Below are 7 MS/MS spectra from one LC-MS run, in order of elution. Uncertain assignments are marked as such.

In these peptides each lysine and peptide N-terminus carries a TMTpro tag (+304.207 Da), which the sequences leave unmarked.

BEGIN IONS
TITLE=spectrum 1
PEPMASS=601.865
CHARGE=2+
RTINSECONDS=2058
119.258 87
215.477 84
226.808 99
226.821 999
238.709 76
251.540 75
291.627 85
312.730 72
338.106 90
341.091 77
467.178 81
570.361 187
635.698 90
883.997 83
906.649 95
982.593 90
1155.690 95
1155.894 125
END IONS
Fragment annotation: none made
Top candidate: unassigned
Observed mass: 1201.715 Da

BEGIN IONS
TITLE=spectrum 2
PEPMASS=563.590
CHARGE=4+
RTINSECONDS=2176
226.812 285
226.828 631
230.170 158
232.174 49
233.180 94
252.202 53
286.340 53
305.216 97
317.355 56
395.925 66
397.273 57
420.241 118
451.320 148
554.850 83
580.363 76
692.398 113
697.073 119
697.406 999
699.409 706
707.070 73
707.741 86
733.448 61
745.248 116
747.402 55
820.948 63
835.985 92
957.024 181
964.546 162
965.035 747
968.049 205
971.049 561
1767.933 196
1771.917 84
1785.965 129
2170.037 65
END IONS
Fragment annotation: none made
Top candidate: no peptide assigned
Observed mass: 2250.331 Da

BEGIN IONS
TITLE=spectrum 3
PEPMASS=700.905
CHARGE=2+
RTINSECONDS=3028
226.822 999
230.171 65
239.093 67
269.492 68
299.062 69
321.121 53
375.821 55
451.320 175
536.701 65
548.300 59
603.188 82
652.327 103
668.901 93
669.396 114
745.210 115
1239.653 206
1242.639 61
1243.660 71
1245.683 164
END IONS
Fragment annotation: none made
Top candidate: no confident match
Observed mass: 1399.795 Da

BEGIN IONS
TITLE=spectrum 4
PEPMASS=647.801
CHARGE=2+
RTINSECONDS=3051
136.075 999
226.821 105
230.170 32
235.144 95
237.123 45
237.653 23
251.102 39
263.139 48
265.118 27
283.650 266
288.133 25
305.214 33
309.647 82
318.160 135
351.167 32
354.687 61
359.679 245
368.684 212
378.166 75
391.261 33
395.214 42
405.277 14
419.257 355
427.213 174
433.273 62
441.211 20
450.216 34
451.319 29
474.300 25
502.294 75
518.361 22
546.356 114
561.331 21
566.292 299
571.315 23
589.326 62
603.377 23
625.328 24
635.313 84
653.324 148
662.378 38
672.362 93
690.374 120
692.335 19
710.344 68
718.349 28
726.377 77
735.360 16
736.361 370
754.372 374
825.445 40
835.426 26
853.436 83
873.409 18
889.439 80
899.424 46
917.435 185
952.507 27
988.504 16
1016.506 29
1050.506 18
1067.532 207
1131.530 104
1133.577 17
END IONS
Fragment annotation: none made
Top candidate: unidentified
Observed mass: 1293.587 Da

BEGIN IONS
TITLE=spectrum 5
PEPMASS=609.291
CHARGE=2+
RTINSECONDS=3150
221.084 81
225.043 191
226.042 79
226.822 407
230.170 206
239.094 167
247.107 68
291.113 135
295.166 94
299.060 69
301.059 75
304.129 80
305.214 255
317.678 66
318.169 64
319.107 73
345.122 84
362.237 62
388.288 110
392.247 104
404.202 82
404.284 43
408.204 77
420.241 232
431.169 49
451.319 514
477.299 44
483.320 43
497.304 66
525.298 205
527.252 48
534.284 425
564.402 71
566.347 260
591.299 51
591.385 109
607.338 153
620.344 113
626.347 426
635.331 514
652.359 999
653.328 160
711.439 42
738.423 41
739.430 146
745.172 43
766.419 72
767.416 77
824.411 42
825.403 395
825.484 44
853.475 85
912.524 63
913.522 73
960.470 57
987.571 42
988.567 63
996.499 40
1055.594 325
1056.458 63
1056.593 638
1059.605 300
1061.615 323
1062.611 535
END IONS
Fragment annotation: none made
Top candidate: no reliable match
Observed mass: 1216.567 Da

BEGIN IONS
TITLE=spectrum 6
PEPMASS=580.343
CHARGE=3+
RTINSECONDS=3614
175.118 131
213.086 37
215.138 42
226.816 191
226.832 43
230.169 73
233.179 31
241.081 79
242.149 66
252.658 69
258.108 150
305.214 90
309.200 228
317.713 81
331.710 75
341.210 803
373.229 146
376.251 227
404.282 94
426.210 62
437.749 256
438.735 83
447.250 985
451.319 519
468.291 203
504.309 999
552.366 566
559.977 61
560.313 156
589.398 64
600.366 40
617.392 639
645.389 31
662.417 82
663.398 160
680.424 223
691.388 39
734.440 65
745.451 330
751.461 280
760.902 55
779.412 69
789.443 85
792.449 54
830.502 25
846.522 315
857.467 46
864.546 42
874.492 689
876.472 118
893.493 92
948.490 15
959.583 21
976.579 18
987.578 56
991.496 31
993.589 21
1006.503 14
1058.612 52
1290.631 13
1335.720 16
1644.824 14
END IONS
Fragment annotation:
m/z 175.12: y(1)
m/z 242.15: int LAG
m/z 305.21: intact tag
m/z 376.25: b(1)
m/z 504.31: b(2)
m/z 589.40: a(3)
m/z 600.37: b(3)-NH3
m/z 617.39: b(3)
m/z 745.45: b(5)
Top candidate: AQLAGPVILNPGER [weak]
Observed mass: 1738.007 Da

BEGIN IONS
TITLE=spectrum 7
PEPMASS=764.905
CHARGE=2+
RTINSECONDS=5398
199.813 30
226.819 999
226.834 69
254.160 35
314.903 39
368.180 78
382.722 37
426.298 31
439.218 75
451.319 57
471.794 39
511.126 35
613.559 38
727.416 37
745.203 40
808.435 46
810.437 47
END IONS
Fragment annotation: none made
Top candidate: unknown
Observed mass: 1527.795 Da

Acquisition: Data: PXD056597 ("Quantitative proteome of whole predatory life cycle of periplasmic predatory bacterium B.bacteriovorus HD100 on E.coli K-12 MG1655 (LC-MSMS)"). The sample material stems from Bdellovibrio bacteriovorus HD100. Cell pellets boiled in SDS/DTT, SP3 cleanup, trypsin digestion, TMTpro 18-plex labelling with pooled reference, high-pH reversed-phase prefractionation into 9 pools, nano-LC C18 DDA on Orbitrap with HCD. Experimental condition: strain: HD100 and K-12 MG1655; material: cell pellet; genotype: wild type; medium: Ca/HEPES buffer. Proteolysis: trypsin. Measured on Orbitrap Fusion Lumos.